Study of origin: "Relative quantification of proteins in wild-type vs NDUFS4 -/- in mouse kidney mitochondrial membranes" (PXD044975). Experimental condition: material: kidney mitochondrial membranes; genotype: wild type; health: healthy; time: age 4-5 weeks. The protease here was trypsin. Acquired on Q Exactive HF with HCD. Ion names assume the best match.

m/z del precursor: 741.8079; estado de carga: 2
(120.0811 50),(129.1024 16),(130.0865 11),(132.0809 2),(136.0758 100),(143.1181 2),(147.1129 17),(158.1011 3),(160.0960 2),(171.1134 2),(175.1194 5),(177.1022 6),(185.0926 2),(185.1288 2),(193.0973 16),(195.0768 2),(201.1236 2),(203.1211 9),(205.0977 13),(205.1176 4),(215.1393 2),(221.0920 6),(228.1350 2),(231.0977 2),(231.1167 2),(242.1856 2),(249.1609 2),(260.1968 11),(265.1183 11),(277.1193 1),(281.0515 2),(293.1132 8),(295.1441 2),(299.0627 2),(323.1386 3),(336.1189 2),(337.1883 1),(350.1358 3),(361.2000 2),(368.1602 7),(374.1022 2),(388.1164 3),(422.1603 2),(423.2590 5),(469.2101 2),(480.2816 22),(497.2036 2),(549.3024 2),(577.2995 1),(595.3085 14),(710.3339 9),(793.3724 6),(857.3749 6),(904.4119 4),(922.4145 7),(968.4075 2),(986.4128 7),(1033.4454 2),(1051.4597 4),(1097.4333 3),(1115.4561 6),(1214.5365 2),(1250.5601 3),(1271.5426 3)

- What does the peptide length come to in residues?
  The peptide is 12 residues long.

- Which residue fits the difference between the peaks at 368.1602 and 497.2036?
  Peak-to-peak difference 129.0434; matches glutamate (E), residue mass 129.0426.

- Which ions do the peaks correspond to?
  [(120.0811, "immonium F"), (129.1024, "y1-H2O"), (130.0865, "y1-NH3"), (136.0758, "immonium Y"), (147.1129, "y1"), (177.1022, "a2"), (193.0973, "internal GY-CO"), (205.0977, "b2"), (221.0920, "internal GY"), (242.1856, "y2-H2O"), (260.1968, "y2"), (265.1183, "internal YE-CO"), (293.1132, "internal YE"), (336.1189, "internal N[Deamidated]GY"), (350.1358, "internal GYE"), (368.1602, "b3"), (423.2590, "y3"), (469.2101, "a4"), (480.2816, "y4"), (497.2036, "b4"), (595.3085, "y5"), (710.3339, "y6"), (793.3724, "y7-CH4SO"), (857.3749, "y7"), (922.4145, "y8-CH4SO"), (968.4075, "y8-H2O"), (986.4128, "y8"), (1051.4597, "y9-CH4SO"), (1115.4561, "y9"), (1271.5426, "y11-CH4SO")]

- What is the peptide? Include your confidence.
  FGYEEM[Oxidation]DN[Deamidated]GYLK, 99%

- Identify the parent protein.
  Peroxisomal acyl-coenzyme A oxidase 1 (Acox1, Q9R0H0), residues 230 to 241; the same sequence is also encoded elsewhere (other genes: 2).

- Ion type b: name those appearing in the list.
  b2, b3 and b4.

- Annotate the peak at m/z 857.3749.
  For m/z 857.3749, the assignment is y7: the last 7 residues (MDNGYLK), charge 1+.

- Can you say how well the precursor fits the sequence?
  The expected m/z is 741.8083, making the error -0.5 ppm.